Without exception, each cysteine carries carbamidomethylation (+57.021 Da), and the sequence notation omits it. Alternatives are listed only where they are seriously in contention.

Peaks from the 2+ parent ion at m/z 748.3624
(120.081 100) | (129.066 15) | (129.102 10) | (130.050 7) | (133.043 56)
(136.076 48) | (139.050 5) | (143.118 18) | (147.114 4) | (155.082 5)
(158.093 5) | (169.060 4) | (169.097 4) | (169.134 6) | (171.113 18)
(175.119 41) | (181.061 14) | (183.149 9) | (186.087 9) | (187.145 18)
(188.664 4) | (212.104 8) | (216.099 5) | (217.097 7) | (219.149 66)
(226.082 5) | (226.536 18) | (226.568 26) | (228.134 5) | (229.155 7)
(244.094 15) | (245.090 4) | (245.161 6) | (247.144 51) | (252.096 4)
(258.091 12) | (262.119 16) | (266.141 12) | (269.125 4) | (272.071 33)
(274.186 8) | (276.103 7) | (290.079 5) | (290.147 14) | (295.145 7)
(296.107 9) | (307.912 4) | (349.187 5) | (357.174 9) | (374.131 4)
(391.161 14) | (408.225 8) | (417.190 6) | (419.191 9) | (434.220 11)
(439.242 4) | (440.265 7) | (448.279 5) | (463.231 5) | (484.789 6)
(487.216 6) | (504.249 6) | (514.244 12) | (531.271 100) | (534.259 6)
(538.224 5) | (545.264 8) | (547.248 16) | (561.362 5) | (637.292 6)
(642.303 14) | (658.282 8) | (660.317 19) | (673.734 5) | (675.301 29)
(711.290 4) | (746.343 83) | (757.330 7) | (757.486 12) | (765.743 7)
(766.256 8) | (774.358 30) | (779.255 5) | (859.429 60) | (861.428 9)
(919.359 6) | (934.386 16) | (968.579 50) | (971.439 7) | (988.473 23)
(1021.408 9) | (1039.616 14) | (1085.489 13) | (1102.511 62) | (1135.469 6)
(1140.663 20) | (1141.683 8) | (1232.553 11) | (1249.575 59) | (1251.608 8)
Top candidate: VFFNELAQQERD
Match confidence: 99%
Formula: C66H98N18O22
Monoisotopic mass: 1494.7103 Da
Explained intensity: 39%
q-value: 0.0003
From protein: Ferritin (CBS1_03175, A0ABX5QQX2)
Position in protein: 34-45
Observed mass: 1494.710 Da
Order not fixed by the main ion series: V1-F2, R11-D12
Peak annotations: F immonium = 120.081 | a2 = 219.149 | b2 = 247.144 | y2 = 290.147 | internal-FNE = 391.161 | y3 = 419.191 | internal-FNEL = 504.249 | y4 = 547.248 | b5 = 637.292 | y5-NH3 = 658.282 | y5 = 675.301 | y6 = 746.343 | y7 = 859.429 | y8-NH3 = 971.439 | y8 = 988.473 | y9-NH3 = 1085.489 | y9 = 1102.511 | y10-NH3 = 1232.553 | y10 = 1249.575

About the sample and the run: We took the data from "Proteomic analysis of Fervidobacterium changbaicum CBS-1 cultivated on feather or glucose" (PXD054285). Sampled organism(s): Fervidobacterium changbaicum. Experimental condition: strain: CBS-1; genome: CP026721. Digestion enzyme: trypsin. MS used: Orbitrap Exploris 480.